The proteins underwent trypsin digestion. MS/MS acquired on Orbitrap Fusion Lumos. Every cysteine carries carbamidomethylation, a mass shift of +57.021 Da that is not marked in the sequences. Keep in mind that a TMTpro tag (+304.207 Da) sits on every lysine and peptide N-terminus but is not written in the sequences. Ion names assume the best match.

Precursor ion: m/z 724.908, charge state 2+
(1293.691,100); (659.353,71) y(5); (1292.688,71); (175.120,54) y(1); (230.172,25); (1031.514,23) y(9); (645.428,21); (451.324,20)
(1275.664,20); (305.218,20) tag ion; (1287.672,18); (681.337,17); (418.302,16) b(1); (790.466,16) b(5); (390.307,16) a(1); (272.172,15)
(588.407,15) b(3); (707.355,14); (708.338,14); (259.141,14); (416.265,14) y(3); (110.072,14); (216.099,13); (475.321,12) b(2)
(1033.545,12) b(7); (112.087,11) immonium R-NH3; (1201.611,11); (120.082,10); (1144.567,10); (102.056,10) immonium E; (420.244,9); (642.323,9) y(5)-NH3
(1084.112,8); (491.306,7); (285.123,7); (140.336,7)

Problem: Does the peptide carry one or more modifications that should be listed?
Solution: No.

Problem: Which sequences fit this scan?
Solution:
1. LGLSDNEIQR (high, 99%)

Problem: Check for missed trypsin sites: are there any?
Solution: Zero missed sites.

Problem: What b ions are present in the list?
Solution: b1, b2, b3, b5 and b7.

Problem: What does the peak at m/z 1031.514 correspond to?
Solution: m/z 1031.514 = y(9); the last 9 residues (GLSDNEIQR), charge 1+.

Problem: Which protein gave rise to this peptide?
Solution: Protein scribble homolog (Scrib, Q80U72), residues 64 to 73 (other genes whose proteins hold it: 1).